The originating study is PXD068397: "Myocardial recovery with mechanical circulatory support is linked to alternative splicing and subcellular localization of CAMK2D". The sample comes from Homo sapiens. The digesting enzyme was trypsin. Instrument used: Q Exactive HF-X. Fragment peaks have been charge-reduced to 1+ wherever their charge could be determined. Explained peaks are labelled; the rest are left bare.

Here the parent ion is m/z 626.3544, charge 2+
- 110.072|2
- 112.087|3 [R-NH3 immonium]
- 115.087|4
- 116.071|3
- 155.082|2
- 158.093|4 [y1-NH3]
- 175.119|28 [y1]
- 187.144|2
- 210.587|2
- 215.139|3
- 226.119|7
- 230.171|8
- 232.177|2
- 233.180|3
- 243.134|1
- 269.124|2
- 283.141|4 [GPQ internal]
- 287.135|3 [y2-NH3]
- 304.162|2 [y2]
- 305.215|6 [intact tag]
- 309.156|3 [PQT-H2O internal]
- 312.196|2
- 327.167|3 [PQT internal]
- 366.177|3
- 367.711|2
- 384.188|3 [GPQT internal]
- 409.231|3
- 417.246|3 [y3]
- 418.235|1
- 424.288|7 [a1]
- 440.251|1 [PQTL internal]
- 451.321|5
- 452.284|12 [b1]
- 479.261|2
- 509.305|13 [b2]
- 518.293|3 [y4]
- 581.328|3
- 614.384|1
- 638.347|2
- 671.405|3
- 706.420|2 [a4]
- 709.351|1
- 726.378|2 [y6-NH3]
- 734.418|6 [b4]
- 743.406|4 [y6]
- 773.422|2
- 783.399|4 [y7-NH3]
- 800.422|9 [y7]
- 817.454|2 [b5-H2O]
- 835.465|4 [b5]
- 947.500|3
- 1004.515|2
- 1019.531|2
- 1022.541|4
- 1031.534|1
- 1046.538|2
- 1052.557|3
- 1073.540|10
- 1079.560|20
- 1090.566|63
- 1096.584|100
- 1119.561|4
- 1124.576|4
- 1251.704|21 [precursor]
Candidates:
#1 (+304.21)-FGPQTLER [0.99]
Mods: a TMTpro tag on the N-terminus
Error: -0.1 ppm
Explained intensity: 34%
Backbone bonds with an ion: 6 of 7
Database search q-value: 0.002
Stretches of unproven order: P3-Q4